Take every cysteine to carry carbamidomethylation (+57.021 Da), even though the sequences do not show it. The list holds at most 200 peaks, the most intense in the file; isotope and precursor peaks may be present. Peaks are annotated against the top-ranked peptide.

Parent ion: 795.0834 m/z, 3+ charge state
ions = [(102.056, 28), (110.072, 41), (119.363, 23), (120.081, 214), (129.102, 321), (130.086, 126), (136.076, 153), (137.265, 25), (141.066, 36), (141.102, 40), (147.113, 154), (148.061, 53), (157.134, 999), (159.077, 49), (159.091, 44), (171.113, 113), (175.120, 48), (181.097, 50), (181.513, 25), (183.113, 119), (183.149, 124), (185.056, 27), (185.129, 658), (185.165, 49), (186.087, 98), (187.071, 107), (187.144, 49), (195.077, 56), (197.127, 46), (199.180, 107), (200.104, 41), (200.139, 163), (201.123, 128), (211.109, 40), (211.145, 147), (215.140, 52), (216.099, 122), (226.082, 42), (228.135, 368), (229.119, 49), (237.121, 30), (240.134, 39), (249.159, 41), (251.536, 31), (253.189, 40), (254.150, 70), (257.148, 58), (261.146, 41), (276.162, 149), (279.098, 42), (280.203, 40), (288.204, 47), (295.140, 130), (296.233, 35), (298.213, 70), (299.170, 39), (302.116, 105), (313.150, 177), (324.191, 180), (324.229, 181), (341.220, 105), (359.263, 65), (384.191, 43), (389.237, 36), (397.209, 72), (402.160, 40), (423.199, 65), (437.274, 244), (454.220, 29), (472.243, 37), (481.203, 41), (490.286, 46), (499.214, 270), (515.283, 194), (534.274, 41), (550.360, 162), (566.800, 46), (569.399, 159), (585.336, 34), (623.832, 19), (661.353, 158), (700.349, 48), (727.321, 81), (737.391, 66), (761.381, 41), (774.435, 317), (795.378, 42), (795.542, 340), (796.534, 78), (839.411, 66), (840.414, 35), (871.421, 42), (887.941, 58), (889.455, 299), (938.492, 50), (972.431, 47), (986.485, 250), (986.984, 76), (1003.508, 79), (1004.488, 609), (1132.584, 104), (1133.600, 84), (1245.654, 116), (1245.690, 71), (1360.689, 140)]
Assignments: 147.113 (y1 +K) | 389.237 (y3 +LE) | 490.286 (y4 +T) | 661.353 (y6 +GN) | 774.435 (y7 +L) | 889.455 (y8 +D) | 1004.488 (y9 +D) | 1132.584 (y10 +K) | 566.800 (y10^2+) | 1245.654 (y11 +L) | 1360.689 (y12 +D) | 737.391 (y13^2+ +I) | 986.485 (y18^2+) | 185.129 (b2 +AI) | 298.213 (b3 +I) | 129.102 (y1-H2O) | 130.086 (y1-NH3) | 280.203 (b3-H2O) | 157.134 (a2) | 295.140 (NPT-H2O internal) | 313.150 (NPT internal) | 341.220 (IIN internal) | 402.160 (TNAD internal) | 499.214 (PTNAD internal) | 102.056 (immonium E) | 986.984 (y18^2+ 13C)
Candidate: AIINPTNADIDLKDDLGNTLEK
Reliability: 99%
Alternative assignments: none
Chemical formula: C102H171N27O38 | Error: +0.2 ppm | Intensity explained: 46% | Neutral mass: 2382.228 Da

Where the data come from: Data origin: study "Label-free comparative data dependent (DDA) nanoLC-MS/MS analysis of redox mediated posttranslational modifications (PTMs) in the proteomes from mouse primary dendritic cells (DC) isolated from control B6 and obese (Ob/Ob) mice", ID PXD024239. The biological material was derived from Mus musculus. Enzymatic digestion was performed using trypsin. Source instrument: Q Exactive HF.